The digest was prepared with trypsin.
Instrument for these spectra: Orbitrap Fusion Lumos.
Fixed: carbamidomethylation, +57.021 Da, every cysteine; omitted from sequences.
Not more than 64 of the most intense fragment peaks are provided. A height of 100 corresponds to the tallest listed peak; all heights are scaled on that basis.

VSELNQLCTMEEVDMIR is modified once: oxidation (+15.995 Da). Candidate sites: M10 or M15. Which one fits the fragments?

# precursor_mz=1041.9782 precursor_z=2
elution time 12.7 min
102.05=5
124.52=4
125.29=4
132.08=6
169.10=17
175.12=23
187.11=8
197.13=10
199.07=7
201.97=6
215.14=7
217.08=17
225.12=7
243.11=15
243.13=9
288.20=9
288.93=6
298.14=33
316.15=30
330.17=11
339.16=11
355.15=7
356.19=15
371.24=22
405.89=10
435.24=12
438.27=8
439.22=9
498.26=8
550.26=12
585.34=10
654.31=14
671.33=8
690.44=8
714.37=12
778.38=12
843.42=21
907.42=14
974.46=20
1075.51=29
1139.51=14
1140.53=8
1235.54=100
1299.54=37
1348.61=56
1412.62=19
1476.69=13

M15 bears the modification, and the peptide is VSELNQLCTMEEVDM(ox)IR. Fits M15, not M10: y4 at 550.26, y6 at 778.38 and y7 at 907.42.

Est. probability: 99%
Explained peaks: 102.05 [imm E] | 169.10 [b2-H2O] | 175.12 [y1] | 187.11 [b2] | 288.20 [y2] | 298.14 [b3-H2O] | 316.15 [b3] | 330.17 [int SEL] | 356.19 [int LNQ] | 371.24 [y3-CH4SO] | 435.24 [y3] | 550.26 [y4] | 654.31 [b6-NH3] | 671.33 [b6] | 714.37 [y6-CH4SO] | 778.38 [y6] | 843.42 [y7-CH4SO] | 907.42 [y7] | 974.46 [y8-CH4SO] | 1075.51 [y9-CH4SO] | 1139.51 [y9] | 1235.54 [y10-CH4SO] | 1299.54 [y10] | 1412.62 [y11] | 1476.69 [y12-CH4SO]